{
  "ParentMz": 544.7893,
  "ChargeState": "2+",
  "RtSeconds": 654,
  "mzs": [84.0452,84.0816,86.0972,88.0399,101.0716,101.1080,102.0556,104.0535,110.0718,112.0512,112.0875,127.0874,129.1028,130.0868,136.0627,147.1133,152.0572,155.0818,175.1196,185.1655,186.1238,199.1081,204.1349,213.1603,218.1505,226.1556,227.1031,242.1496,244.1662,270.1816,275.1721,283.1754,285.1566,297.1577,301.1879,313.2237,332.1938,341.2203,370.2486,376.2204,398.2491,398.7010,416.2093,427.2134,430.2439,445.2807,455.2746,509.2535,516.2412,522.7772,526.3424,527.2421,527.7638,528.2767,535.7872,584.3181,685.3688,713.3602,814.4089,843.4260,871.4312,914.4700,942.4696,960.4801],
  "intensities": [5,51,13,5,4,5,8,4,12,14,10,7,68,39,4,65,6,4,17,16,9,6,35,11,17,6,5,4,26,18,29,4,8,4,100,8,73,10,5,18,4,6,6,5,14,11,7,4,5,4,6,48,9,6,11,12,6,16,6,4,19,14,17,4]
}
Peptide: (cam)-RLQEETGAK 0.50
Identified fragments: 84.0452 = immonium E-H2O | 84.0816 = immonium K-NH3 | 86.0972 = immonium L/I | 101.0716 = immonium Q | 101.1080 = immonium K | 102.0556 = immonium E | 112.0875 = immonium R-NH3 | 129.1028 = y1-H2O | 130.0868 = y1-NH3 | 147.1133 = y1 | 218.1505 = y2 | 275.1721 = y3 | 376.2204 = y4 | 398.7010 = b6-H2O²⁺ | 427.2134 = b7-H2O²⁺ | 455.2746 = b3 | 535.7872 = prec-H2O²⁺ | 584.3181 = b4 | 685.3688 = a5 | 713.3602 = b5 | 814.4089 = b6 | 871.4312 = b7 | 914.4700 = a8 | 942.4696 = b8

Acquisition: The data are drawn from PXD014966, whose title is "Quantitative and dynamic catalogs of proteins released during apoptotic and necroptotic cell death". The sample was sourced from Homo sapiens. Experimental condition: time: 3 h; method: label-free. Proteins were digested with trypsin. Fragmentation = HCD.